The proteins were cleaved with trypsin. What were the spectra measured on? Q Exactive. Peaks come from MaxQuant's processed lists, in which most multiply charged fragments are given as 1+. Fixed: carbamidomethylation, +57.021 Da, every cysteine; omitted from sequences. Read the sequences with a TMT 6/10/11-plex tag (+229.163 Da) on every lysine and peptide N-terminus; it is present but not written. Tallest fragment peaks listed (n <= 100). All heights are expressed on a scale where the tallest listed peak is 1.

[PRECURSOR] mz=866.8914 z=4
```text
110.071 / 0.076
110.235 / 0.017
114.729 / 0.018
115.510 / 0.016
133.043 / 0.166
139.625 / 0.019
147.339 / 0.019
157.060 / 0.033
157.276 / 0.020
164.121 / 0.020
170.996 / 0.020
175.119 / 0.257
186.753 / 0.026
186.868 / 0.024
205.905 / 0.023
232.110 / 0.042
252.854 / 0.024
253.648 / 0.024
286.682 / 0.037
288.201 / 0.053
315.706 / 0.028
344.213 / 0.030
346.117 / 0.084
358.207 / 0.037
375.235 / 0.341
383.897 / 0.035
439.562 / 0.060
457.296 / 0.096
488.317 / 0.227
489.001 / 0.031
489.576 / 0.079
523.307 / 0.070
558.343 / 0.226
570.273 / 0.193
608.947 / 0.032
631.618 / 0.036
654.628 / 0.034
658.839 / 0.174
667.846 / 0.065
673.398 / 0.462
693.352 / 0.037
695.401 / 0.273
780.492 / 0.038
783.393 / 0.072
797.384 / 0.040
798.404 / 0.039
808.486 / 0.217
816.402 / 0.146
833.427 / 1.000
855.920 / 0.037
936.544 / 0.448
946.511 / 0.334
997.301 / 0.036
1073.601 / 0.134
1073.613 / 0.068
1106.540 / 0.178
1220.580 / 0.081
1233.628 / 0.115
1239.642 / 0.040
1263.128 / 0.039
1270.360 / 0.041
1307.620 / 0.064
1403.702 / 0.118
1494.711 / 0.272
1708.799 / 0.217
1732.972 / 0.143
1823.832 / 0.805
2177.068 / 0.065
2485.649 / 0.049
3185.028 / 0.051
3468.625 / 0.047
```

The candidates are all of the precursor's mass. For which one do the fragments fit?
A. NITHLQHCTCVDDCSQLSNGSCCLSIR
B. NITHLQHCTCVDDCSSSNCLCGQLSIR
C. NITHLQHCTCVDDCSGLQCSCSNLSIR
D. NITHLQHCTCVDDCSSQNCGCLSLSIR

(B)
Ion matches (b and y): 18 for A, 23 for B, 18 for C and 19 for D.

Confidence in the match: 99%
Fragment assignments:
immonium H	110.071
immonium C(cam)	133.043
y1	175.119
y2	288.201
b1	344.213
internal-CGQ	346.117
y3-NH3	358.207
y3	375.235
b2	457.296
y4	488.317
b3	558.343
b12+++	570.273
b9-H2O++	658.839
b9++	667.846
y6	673.398
b4	695.401
a5	780.492
b5	808.486
y7-NH3	816.402
y7	833.427
b6	936.544
y8	946.511
b7	1073.601
y9	1106.540
y10	1220.580
b8	1233.628
y11	1307.620
b10	1494.711
b12	1708.799
b13	1823.832